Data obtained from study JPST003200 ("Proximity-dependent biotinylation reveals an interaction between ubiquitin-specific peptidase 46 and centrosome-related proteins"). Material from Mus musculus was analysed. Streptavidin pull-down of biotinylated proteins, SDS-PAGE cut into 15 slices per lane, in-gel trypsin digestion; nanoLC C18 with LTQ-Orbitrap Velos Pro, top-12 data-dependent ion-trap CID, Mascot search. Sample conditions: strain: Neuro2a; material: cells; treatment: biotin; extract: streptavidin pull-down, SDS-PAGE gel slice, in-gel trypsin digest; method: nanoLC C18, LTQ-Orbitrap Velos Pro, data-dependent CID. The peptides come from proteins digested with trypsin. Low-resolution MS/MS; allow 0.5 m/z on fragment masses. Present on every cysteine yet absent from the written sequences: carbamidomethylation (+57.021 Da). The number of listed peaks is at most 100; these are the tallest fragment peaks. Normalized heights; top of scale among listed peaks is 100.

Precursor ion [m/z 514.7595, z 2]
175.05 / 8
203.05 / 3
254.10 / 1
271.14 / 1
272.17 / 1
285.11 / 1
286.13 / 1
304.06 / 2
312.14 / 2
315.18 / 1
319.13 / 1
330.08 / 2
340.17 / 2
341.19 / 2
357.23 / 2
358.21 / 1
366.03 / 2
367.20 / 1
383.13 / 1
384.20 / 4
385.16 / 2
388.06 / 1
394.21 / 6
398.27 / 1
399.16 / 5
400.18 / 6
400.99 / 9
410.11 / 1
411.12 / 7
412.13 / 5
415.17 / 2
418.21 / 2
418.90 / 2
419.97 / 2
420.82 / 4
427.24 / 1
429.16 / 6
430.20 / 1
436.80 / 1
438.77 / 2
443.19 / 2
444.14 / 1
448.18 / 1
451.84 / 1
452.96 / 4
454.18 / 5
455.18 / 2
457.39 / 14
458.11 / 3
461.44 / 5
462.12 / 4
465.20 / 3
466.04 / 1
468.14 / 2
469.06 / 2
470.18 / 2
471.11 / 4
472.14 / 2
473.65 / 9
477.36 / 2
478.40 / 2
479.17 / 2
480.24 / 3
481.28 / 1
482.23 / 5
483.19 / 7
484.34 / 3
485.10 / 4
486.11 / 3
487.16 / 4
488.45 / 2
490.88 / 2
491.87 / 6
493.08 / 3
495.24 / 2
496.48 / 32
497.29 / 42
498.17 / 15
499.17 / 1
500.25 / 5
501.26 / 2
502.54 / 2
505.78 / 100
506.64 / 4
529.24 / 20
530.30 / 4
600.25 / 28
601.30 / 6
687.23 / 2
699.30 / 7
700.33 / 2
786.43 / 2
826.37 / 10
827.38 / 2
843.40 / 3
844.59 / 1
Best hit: ANGSVAPQER
Posterior probability: 99%
PTMs: none
Theoretical neutral mass: 1027.5047 Da
Cleavages seen: 5 of 9
Protein: PH domain leucine-rich repeat-containing protein phosphatase 1 (Phlpp1, Q8CHE4)
Residues: 1579-1588
Order taken from the database: A1-N2, G3-S4, P7-E9
Interpreted peaks:
175.05  y1
411.12  b5-H2O
429.16  b5
430.20  b5 isotope
482.23  b6-H2O
483.19  b6-NH3
484.34  b6-NH3 isotope
500.25  b6
501.26  b6 isotope
505.78  p-H2O++
529.24  y4
530.30  y4 isotope
600.25  y5
601.30  y5 isotope
699.30  y6
700.33  y6 isotope
826.37  y8-NH3 or a9
843.40  y8
844.59  y8 isotope